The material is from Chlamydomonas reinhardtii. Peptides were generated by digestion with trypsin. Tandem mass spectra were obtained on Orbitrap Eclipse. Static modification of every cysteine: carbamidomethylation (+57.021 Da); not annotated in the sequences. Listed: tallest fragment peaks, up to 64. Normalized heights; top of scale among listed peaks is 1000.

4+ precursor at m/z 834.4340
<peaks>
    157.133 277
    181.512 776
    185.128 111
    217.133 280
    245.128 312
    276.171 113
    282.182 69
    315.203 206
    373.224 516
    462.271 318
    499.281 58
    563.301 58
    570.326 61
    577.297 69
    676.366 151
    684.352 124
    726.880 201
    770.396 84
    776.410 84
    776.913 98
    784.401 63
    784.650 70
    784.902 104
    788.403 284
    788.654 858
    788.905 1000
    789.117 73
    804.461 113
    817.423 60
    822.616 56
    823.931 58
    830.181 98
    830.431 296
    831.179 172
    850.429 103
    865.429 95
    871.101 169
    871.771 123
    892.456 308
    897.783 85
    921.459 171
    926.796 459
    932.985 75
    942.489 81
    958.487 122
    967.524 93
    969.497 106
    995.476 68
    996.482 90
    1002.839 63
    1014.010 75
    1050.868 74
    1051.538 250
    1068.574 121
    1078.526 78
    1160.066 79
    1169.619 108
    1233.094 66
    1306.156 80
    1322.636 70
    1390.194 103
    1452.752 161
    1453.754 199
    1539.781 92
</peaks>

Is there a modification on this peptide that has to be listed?
No, there is none to report.

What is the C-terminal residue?
K = lysine.

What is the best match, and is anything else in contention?
ALPFKPAPTEKENQPFSPWTTYKVDFPAK
Probability correct: 99%

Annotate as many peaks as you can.
- 315.203: y3
- 462.271: y4
- 577.297: y5
- 676.366: y6
- 804.461: y7
- 967.524: y8
- 1068.574: y9
- 1169.619: y10
- 1452.752: y12
- 726.880: y12^2
- 1539.781: y13
- 770.396: y13^2
- 892.456: y15^2
- 926.796: y24^3
- 969.497: y25^3
- 1050.868: y27^3
- 788.403: y27^4
- 185.128: b2
- 282.182: b3
- 776.410: b14^2
- 958.487: b25^3
- 1051.538: y9-17
- 932.985: b17-18^2
- 157.133: a2
- 830.181: prec-17^4
- 373.224: internal PFK
- 776.913: b14^2+i
- 788.654: y27^4+i
- 788.905: y27^4+2i
- 830.431: prec-17^4+i
- 1453.754: y12+i